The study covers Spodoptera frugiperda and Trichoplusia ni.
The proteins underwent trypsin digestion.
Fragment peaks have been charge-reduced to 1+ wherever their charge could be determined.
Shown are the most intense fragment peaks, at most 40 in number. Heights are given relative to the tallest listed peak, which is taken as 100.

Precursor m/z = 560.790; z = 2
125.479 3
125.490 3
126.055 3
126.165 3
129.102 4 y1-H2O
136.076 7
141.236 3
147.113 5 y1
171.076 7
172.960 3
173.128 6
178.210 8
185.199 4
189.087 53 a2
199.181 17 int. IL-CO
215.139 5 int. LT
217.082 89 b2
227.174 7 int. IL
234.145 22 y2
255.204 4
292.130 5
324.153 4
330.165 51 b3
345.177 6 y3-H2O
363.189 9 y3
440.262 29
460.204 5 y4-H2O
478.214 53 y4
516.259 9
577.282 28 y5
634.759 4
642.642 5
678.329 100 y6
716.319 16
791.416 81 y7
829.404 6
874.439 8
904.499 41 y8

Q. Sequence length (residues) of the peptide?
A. A total of 10 residues.

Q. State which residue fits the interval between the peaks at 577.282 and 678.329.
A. Measured gap 101.047 versus residue mass 101.048: a match to threonine (T).

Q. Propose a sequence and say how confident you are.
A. SEILTVN(deam)ESK (prob. 99%)

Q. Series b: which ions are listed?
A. b2 and b3.

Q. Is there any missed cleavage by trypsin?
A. No missed sites.